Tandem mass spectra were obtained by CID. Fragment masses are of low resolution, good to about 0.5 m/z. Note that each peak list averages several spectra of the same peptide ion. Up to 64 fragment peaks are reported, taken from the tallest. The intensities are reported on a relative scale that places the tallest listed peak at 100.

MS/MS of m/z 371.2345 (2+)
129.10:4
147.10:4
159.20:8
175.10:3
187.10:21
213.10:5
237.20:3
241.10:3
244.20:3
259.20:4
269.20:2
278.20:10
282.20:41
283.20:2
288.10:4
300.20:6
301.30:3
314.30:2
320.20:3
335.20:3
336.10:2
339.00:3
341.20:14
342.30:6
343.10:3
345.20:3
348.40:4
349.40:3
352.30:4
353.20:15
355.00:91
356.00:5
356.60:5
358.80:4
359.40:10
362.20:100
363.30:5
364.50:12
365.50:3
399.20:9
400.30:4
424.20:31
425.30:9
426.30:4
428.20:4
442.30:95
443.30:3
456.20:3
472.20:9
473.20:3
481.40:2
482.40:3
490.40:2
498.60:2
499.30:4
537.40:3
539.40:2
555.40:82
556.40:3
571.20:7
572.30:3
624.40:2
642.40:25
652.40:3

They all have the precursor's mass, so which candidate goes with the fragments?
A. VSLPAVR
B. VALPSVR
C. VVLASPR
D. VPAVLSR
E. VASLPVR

Candidate A. The counts of b and y ions that match are 8 for A, 3 for B, 3 for C, 3 for D and 3 for E.

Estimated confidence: 0.99
Peak labels:
159.20 a2
175.10 y1
187.10 b2
278.20 y5 2+
282.20 b3-H2O
300.20 b3
345.20 y3
362.20 precursor-H2O 2+
442.30 y4
443.30 y4 isotope
555.40 y5
556.40 y5 isotope
624.40 y6-H2O
642.40 y6